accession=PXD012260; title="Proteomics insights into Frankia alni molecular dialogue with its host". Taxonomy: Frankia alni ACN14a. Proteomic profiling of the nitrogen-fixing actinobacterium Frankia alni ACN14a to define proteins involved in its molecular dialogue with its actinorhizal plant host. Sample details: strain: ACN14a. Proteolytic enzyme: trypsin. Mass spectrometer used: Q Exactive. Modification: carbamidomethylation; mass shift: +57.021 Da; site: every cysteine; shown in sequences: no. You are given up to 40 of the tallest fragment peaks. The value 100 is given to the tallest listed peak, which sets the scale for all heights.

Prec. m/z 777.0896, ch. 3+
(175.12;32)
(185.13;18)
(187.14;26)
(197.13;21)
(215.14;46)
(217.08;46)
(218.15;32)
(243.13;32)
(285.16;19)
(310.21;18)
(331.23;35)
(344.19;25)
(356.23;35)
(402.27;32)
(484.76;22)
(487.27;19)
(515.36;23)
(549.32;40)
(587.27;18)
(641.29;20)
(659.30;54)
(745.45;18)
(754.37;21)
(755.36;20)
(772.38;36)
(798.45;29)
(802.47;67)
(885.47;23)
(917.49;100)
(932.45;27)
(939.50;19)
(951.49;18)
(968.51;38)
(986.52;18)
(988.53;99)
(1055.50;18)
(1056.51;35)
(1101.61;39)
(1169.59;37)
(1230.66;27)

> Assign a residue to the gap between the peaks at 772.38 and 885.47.
The peaks are 113.09 apart, matching leucine or isoleucine (L/I) with residue mass 113.08.

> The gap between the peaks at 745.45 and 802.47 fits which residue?
The gap amounts to 57.02; the matching residue is glycine (G) at residue mass 57.02.

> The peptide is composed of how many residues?
23 residues.

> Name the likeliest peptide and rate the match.
TDAGTNVLLTLELADGTELALAK
Estimated confidence: 0.99

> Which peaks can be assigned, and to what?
[(917.49, "y9"), (988.53, "y10"), (802.47, "y8"), (659.30, "b7"), (215.14, "int LT"), (217.08, "b2"), (1101.61, "y11"), (968.51, "b10-H2O"), (772.38, "b8"), (331.23, "y3"), (218.15, "y2"), (243.13, "int LE"), (402.27, "y4"), (1230.66, "y12"), (187.14, "int LT-CO"), (885.47, "b9"), (515.36, "y5"), (754.37, "b8-H2O"), (197.13, "int LT-H2O"), (641.29, "b7-H2O"), (755.36, "b8-NH3"), (185.13, "int LA"), (986.52, "b10"), (745.45, "y7")]